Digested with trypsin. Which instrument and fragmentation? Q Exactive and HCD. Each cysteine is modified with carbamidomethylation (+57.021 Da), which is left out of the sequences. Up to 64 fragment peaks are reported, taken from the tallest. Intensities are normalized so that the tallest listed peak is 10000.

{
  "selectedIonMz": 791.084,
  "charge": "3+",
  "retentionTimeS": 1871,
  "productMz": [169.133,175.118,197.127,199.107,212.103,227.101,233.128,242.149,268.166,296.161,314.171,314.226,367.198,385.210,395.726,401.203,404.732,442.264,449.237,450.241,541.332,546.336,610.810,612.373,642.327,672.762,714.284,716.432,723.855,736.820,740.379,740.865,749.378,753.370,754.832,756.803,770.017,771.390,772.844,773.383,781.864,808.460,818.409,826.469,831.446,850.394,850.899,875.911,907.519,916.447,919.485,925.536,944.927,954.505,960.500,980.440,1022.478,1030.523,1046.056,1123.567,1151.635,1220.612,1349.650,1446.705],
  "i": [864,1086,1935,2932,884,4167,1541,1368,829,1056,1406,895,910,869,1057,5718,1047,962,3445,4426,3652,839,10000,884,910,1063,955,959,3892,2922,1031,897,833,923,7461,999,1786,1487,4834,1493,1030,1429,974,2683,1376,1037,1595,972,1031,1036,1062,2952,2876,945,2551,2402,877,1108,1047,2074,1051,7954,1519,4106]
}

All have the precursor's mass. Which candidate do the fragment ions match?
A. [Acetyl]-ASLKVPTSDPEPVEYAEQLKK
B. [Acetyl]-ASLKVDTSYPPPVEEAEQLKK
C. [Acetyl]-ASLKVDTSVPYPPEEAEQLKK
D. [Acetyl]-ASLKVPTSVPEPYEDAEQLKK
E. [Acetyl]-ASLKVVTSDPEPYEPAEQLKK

D, namely [Acetyl]-ASLKVPTSVPEPYEDAEQLKK.

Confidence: high
Fragment annotation: 169.13 int(VP-CO) | 197.13 int(VP) | 199.11 int(PT) | 227.10 int(PE) | 242.15 int(QL) | 296.16 b3-H2O | 314.17 b3 | 385.21 int(VPTS) | 404.73 b8-H2O^2+ | 442.26 b4 | 541.33 b5 | 610.81 y10^2+ | 716.43 y6 | 723.86 y12^2+ | 773.38 y13^2+ | 808.46 b8-H2O | 826.47 b8 | 831.45 y7 | 907.52 b9-H2O | 925.54 b9 | 960.50 y8 | 1123.57 y9 | 1151.64 b11 | 1220.61 y10 | 1349.65 y11 | 1446.71 y12